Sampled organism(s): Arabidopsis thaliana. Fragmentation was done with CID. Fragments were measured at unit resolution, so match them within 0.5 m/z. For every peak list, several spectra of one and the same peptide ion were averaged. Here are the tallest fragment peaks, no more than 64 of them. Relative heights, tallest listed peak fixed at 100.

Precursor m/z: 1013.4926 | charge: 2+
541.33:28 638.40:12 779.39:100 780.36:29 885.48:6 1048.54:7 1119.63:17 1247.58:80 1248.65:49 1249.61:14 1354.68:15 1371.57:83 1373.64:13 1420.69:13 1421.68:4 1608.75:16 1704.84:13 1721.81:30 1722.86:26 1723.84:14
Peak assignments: b5 (779.39); b10 (1371.57); y11 (1247.58); y11 isotope (1248.65); b5 isotope (780.36); y5 (541.33); b10-NH3 (1354.68); y6-NH3 (638.40)
Best candidate: [iTRAQ8plex]-NSTGDEAYNDNGLVPR
Conf.: 0.60